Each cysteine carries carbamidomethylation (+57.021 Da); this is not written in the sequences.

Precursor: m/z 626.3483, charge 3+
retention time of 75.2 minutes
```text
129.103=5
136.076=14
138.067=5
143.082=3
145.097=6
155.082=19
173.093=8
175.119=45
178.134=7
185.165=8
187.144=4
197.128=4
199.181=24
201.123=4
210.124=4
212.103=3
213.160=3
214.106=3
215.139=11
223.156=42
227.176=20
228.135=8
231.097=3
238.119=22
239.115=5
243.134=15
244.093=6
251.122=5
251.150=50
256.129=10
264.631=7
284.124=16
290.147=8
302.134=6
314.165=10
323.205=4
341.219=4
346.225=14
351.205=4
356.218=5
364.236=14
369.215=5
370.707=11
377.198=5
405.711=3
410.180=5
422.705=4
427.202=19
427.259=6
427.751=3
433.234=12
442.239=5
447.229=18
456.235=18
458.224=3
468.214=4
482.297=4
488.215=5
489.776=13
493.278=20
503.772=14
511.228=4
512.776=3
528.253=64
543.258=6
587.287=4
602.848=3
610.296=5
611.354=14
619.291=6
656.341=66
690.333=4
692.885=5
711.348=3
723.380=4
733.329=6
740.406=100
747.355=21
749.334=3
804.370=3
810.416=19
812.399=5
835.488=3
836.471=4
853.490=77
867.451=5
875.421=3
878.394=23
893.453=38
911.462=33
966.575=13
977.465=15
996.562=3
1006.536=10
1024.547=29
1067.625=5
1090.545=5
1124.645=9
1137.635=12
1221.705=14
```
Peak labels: 175.12: y1 +R, 290.15: y2 +D, 427.20: y3 +H, 214.11: y3 2+, 528.25: y4 +T, 264.63: y4 2+, 314.17: y5 2+ +V, 740.41: y6 +I, 370.71: y6 2+, 853.49: y7 +L, 966.58: y8 +I, 1067.63: y9 +T, 1124.65: y10 +G, 1221.71: y11 +P, 611.35: y11 2+, 692.89: y12 2+ +Y, 251.15: b2 +HL, 364.24: b3 +I, 493.28: b4 +E, 656.34: b5 +Y, 377.20: b6 2+ +P, 810.42: b7 +G, 405.71: b7 2+, 911.46: b8 +T, 456.24: b8 2+, 1024.55: b9 +I, 512.78: b9 2+, 1137.64: b10 +L, 410.18: y3-NH3, 511.23: y4-NH3, 610.30: y5-NH3, 723.38: y6-NH3, 835.49: y7-H2O, 836.47: y7-NH3, 346.23: b3-H2O, 893.45: b8-H2O, 447.23: b8-H2O 2+, 1006.54: b9-H2O, 503.77: b9-H2O 2+, 223.16: a2, 155.08: internal PG, 185.17: internal IV-CO, 187.14: internal TI-CO, 197.13: internal TI-H2O, 199.18: internal LI-CO, 201.12: internal VT, 213.16: internal IV, 215.14: internal TI, 227.18: internal LI, 238.12: internal PGT-H2O, 239.12: internal TH, 243.13: internal IE, 256.13: internal PGT, 356.22: internal LIE, 369.22: internal PGTI, 482.30: internal PGTIL, 136.08: Imm-Y
Likeliest peptide: HLIEYPGTILIVTHDR [almost certain, 99%]
Mods: none | Formula: C86H137N23O24 | Intensity explained: 79% | Bonds covered: 14 of 15 | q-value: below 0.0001 | From protein: Energy-dependent translational throttle protein EttA (ettA, A1B3K6) | Location: 200-215

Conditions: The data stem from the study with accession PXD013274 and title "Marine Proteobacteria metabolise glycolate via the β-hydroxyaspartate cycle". The biological material was derived from Paracoccus denitrificans PD1222. Conditions of this sample: strain: PD1222; material: cells; time: mid-exponential phase; extract: SDS lysate, tryptic peptides (SP3). Enzymatic digestion was performed using trypsin. Instrument of acquisition: Q Exactive.